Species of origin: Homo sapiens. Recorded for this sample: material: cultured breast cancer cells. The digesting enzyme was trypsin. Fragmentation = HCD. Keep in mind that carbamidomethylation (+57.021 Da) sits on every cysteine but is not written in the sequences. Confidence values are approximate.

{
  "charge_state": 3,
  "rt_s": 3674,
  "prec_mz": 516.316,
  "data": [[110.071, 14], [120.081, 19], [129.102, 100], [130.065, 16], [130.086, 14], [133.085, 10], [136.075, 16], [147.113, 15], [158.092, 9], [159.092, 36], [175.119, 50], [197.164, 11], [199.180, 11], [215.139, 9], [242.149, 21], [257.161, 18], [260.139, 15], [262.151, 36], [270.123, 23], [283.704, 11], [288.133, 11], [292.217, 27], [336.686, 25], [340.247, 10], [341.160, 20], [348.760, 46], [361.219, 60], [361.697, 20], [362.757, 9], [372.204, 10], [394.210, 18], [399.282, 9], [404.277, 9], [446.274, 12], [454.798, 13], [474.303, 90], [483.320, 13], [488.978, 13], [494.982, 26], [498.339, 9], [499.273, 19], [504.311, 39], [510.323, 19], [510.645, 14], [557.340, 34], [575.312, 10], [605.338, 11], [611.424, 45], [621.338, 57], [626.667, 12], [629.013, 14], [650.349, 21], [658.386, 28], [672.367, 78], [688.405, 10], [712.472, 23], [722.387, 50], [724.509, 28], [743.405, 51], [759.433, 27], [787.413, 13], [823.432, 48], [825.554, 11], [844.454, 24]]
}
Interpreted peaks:
175.119: y1+
262.151: y2+
361.219: y3+
474.303: y4+
621.338: y5+
722.387: y6+
361.697: y6++
823.432: y7+
498.339: b5+
611.424: b6+
724.509: b7+
362.757: b7++
825.554: b8+
158.092: y1-NH3+
557.340: y5-CH4SO+
658.386: y6-CH4SO+
759.433: y7-CH4SO+
404.277: b8-H2O++
454.798: b9-H2O++
494.982: parent-CH4SO+++
510.645: parent-NH3+++
242.149: internal GAI
257.161: internal KGA
Peptide candidates:
1. KLKGAILTTM[Oxidation]LVSR | 0.99
Chemical formula: C68H127N19O19S
Cleavages seen: 9 of 13
Species: Homo sapiens